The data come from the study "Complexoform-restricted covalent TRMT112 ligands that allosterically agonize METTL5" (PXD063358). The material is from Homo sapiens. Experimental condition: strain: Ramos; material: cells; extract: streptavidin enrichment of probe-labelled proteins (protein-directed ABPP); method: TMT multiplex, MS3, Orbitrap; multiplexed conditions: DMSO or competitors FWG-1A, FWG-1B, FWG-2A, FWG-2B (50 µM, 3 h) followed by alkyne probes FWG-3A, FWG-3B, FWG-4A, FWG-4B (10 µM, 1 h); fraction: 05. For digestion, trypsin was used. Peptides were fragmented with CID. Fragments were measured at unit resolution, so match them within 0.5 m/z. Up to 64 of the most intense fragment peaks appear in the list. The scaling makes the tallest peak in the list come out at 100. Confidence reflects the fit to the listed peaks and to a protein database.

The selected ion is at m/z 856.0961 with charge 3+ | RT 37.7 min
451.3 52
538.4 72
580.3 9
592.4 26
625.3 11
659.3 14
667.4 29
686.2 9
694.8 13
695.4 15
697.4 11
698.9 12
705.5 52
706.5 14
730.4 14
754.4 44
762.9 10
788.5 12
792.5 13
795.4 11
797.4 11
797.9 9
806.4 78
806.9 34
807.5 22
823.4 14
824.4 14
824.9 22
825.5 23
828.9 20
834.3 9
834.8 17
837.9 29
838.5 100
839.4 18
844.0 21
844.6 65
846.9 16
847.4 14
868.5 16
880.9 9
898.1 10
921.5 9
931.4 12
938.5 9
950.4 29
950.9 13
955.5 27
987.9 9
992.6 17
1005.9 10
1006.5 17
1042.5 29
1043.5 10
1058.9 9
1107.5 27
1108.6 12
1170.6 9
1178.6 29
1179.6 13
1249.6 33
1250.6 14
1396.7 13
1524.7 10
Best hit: [TMTpro]-STVLTN[Deamidated]GEAAM[Oxidation]QSSNSESK[TMTpro]
Estimated probability: 0.90
Formula: C92[13C]14H178N24[15N]4O42S; Calculated monoisotopic mass: 2565.2725 Da; Error: -2.4 ppm; Share of listed intensity explained: 55%; Bond coverage: 15 of 18; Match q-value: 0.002; From protein: ATP-dependent RNA helicase DDX18 (DDX18, Q9NVP1); Location: 90-108; Stretches of unproven order: S1-V3, G7-E8
Matched peaks: y1 451.3, y2 538.4, b3 592.4, b10^2+ 625.3, y9^2+ 659.3, y3 667.4, y10^2+ 694.8, b11^2+ 698.9, b4 705.5, b4 M+1 706.5, y11^2+ 730.4, y4 754.4, b12^2+ 762.9, b5-H2O 788.5, b13^2+ 806.9, y13^2+ 823.4, y5 868.5, y14^2+ 880.9, b15-H2O^2+ 898.1, b6 921.5, y15^2+ 931.4, y6-NH3 938.5, b16^2+ 950.4, y6 955.5, y16^2+ 987.9, y7 1042.5, y7 M+1 1043.5, b8 1107.5, b8 M+1 1108.6, y8 1170.6, b9 1178.6, b9 M+1 1179.6, b10 1249.6, b10 M+1 1250.6, b11 1396.7, b12 1524.7